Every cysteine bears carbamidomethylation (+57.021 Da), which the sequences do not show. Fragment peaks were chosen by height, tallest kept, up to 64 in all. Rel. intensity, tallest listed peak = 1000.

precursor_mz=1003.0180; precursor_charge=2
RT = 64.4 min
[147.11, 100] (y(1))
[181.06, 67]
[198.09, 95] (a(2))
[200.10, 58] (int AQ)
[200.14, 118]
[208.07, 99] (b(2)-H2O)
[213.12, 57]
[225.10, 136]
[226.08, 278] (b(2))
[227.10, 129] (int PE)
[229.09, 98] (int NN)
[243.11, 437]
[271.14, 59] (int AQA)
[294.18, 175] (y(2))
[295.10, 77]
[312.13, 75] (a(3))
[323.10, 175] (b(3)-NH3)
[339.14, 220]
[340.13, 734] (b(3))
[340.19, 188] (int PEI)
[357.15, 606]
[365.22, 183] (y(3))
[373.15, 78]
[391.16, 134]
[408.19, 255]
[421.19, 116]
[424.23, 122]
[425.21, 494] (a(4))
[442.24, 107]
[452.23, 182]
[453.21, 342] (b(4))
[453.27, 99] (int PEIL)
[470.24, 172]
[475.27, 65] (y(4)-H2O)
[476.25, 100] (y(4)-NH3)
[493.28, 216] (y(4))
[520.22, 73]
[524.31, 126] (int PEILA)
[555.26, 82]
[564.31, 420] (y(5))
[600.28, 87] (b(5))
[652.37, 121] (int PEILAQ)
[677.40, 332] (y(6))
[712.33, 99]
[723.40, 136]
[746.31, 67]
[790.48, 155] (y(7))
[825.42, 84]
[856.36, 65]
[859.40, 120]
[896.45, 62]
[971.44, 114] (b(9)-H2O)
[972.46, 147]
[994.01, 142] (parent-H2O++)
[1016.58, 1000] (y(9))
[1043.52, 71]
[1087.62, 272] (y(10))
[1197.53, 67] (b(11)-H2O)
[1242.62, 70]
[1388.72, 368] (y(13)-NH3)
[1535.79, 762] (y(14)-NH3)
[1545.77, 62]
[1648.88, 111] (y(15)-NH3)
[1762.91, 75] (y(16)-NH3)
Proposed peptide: (pyro)-QNNIFNGFAPEILAQAFK
Est. probability: 0.99
Elemental formula: C94H137N23O26 | Calculated mass: 2004.0105 Da | Precursor error: +5.5 ppm | Explained intensity: 66% | Bond coverage: 13 of 17 | Source protein: 12S seed storage protein CRB (CRB, P15456) | Protein positions: 205-222 | Taxon: Arabidopsis thaliana | Measured neutral mass: 2004.021 Da | Order not fixed by the main ion series: Q1-N2, N6-F8, P10-E11

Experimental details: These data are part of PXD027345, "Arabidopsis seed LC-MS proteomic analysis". The sample material stems from Arabidopsis thaliana. Sample conditions: strain: Columbia-0; material: germinating seeds; genotype: wild type; extract: total protein, chloroform/methanol precipitation, tryptic digest. The enzyme used for digestion was trypsin. Recorded with HCD fragmentation (instrument: Q Exactive HF).